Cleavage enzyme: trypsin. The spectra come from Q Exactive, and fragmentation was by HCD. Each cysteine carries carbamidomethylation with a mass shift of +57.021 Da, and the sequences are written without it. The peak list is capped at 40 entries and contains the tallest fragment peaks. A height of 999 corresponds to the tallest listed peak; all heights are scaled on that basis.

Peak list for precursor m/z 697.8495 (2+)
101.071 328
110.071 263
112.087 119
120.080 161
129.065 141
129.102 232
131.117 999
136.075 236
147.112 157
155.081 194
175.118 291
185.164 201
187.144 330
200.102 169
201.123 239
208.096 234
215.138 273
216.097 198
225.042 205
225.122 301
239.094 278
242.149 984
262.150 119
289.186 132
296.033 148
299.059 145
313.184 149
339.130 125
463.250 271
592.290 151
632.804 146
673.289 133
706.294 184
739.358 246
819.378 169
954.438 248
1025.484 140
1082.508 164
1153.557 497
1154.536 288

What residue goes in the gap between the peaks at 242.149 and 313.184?
The two peaks differ by 71.035; this matches alanine (A), residue mass 71.037.

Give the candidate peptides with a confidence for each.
{"LQAGASQFESSAAK": 0.99}

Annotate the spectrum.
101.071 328 immonium Q
110.071 263 ?
112.087 119 ?
120.080 161 immonium F
129.065 141 ?
129.102 232 y1-H2O
131.117 999 ?
136.075 236 ?
147.112 157 y1
155.081 194 ?
175.118 291 ?
185.164 201 ?
187.144 330 ?
200.102 169 internal-AGA
201.123 239 y2-NH3
208.096 234 ?
215.138 273 ?
216.097 198 internal-GAS
225.042 205 ?
225.122 301 b2-NH3
239.094 278 ?
242.149 984 b2
262.150 119 ?
289.186 132 y3
296.033 148 ?
299.059 145 ?
313.184 149 b3
339.130 125 ?
463.250 271 y5
592.290 151 y6
632.804 146 ?
673.289 133 ?
706.294 184 ?
739.358 246 y7
819.378 169 ?
954.438 248 y9
1025.484 140 y10
1082.508 164 y11
1153.557 497 y12
1154.536 288 ?

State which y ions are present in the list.
y1, y3, y5, y6, y7, y9, y10, y11 and y12.